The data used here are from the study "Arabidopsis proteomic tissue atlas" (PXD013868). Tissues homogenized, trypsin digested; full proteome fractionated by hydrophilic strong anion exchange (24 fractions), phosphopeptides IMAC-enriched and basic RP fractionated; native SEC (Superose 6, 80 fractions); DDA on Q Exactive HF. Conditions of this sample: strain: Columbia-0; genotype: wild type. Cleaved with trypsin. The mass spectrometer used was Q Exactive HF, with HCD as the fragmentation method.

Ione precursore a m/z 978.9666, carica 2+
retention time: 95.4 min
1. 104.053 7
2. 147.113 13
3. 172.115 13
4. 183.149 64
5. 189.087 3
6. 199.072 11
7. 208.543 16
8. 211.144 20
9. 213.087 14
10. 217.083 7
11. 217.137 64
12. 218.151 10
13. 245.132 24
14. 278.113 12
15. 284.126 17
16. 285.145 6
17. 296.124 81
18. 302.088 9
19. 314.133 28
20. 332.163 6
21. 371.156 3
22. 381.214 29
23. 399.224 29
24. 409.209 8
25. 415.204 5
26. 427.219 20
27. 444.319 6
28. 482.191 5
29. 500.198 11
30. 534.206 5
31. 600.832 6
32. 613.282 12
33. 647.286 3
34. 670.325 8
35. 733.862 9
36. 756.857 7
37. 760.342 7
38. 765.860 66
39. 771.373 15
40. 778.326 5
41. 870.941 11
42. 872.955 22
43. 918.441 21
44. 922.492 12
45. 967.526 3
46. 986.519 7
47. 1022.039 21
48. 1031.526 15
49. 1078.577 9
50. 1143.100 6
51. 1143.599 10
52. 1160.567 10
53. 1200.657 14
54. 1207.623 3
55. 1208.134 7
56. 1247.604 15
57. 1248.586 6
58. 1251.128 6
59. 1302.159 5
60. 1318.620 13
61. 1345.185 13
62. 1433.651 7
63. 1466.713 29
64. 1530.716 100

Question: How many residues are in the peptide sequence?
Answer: 17 residues in total.

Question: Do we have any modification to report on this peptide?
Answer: Yes. To be listed: oxidation on M14.

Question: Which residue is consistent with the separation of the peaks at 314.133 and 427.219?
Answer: A residue mass of 113.084, that of leucine or isoleucine (L/I), matches the observed gap of 113.086.

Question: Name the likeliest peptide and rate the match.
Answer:
1. ESPIPDASELFTNM[+15.9949]YVK (very high)

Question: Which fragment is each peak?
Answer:
- immonium M, 104.053
- y1, 147.113
- int. PI-CO, 183.149
- a2, 189.087
- b2-H2O, 199.072
- int. PI, 211.144
- int. PD, 213.087
- b2, 217.083
- int. PDA, 284.126
- b3-H2O, 296.124
- b3, 314.133
- int. PDAS, 371.156
- a4, 399.224
- b4-H2O, 409.209
- b4, 427.219
- int. PDASE, 500.198
- int. PDASEL, 613.282
- y5, 670.325
- y13-CH4SO^2+, 733.862
- y13-H2O^2+, 756.857
- y13^2+, 765.860
- y6, 771.373
- y15^2+, 870.941
- y7, 918.441
- y8-CH4SO, 967.526
- y8, 1031.526
- y9, 1160.567
- y10, 1247.604
- y11, 1318.620
- y12, 1433.651
- y13-CH4SO, 1466.713
- y13, 1530.716

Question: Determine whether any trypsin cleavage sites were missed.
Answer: The peptide contains none.

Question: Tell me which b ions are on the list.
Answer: b2, b3 and b4.

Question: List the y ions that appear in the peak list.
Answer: y1, y5, y6, y7, y8, y9, y10, y11, y12, y13 and y15.

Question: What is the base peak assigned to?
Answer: It is y13 at m/z 1530.716: the last 13 residues (PDASELFTNMYVK), charge 1+.